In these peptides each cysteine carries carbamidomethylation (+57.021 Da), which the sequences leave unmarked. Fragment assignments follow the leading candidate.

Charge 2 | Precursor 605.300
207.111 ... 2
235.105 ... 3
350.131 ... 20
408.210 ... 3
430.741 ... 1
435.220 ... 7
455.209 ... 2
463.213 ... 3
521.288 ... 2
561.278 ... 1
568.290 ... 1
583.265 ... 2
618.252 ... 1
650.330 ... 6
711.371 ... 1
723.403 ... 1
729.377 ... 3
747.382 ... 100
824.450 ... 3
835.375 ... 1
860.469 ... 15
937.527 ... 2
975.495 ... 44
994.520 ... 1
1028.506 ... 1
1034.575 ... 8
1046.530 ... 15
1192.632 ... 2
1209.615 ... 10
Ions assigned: 747.38: y7, 975.50: y9, 350.13: b3, 1046.53: y10, 860.47: y8, 435.22: a4, 650.33: y6, 408.21: y4, 235.11: b2, 729.38: y7-H2O, 463.21: b4, 521.29: y5, 455.21: internal-DLPE, 207.11: a2, 1028.51: y10-H2O, 430.74: y8++
Interpretation: YADLPELSSSK [firm, 99%]
Mods: none; Elemental formula: C53H84N12O20; Matched intensity: 87%; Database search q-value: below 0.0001; Taxon: Periconia digitata; Measured neutral mass: 1208.585 Da; Order not shown by the fragments: S8-K11

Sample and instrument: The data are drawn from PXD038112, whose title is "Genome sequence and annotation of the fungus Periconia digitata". The sample analysed here came from Periconia digitata. Experimental condition: strain: Y3 (CNCM I-4278); material: mycelium. Protease used: trypsin. Acquired on timsTOF Pro.